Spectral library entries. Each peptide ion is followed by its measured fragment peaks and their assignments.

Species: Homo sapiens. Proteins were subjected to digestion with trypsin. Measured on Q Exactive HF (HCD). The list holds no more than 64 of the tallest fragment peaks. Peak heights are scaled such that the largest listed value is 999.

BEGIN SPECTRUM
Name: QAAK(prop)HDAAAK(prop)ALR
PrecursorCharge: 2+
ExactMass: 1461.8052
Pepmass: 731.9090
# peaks
110.072		96 [immonium H]
140.107		404
154.098		24
157.134		46
175.120		107 [y(1)]
182.093		28 [b(2)-H2O]
183.149		41
200.103		57 [b(2)]
217.178		24
253.094		33 [int. HD]
254.186		57
271.140		61 [b(3)]
272.172		120
282.181		60
288.203		25 [y(2)]
303.241		46
322.187		29 [int. K(prop)H]
327.202		25 [int. AAK(prop)]
359.241		50 [y(3)]
377.257		35
395.266		145
400.269		33
437.253		47 [b(4)-H2O]
438.243		34
504.784		176 [y(9)^2]
509.312		51
534.814		39
543.364		33 [y(4)]
547.298		47
575.296		43 [b(5)-NH3]
579.309		29 [b(11)-H2O^2]
591.353		77
596.845		107 [y(10)^2]
614.399		74 [y(5)]
631.363		57
632.363		74 [y(11)^2]
639.881		295
641.411		114
667.881		53 [y(12)^2]
685.437		79 [y(6)]
689.345		29
690.324		64 [b(6)-NH3]
693.431		27
714.402		44
722.907		530 [p-H2O^2]
723.403		999 [p-NH3^2]
756.474		213 [y(7)]
761.365		35 [b(7)-NH3]
770.454		110
822.475		30
832.396		25 [b(8)-NH3]
871.502		347 [y(8)]
920.452		24 [b(9)]
954.572		87
1008.560		405 [y(9)]
1051.604		28
1068.620		165
1087.568		28
1181.698		105
1182.687		50
1191.692		26
1192.680		82 [y(10)]
1263.724		68 [y(11)]
1278.760		89
END SPECTRUM
Confidence: 90%

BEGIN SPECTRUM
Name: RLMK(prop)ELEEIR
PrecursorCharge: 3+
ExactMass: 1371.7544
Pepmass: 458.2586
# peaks
102.056		220 [immonium E]
104.053		32 [immonium M]
110.072		42
112.087		37 [immonium R-NH3]
120.081		220
129.103		63
130.050		37
130.098		43
136.076		53
140.107		925
157.109		35 [y(1)-H2O]
157.134		33
158.093		92 [y(1)-NH3]
169.134		37
175.119		333 [y(1)]
177.103		142
185.165		56
193.098		41
197.129		109
213.160		46
215.140		69 [int. EL-CO]
225.123		37 [int. EL-H2O]
242.150		38
243.134		58 [int. EL]
253.165		41 [b(2)-NH3]
259.092		53 [int. EE]
270.193		123 [b(2)]
271.176		78 [y(2)-NH3]
288.203		441 [y(2)]
293.181		108 [b(4)^2]
296.161		49 [int. K(prop)E-H2O]
303.261		47
314.172		73 [int. K(prop)E]
329.688		30
331.170		386
345.167		154
357.701		46 [b(5)^2]
373.239		120 [a(3)]
391.240		38
399.237		48 [y(3)-H2O]
401.234		360 [b(3)]
417.246		306 [y(3)]
418.260		999
468.763		30
473.733		32
493.205		122
528.280		192 [y(4)-H2O]
529.276		37
544.326		31
546.289		807 [y(4)]
557.361		120 [a(4)]
585.355		333 [b(4)]
659.374		469 [y(5)]
672.387		59
686.404		260 [a(5)]
689.321		75
701.431		71
714.398		641 [b(5)]
762.335		95
770.404		132 [y(6)-H2O]
788.414		187 [y(6)]
799.498		32
802.411		59
827.483		68 [b(6)]
END SPECTRUM
Confidence: 90%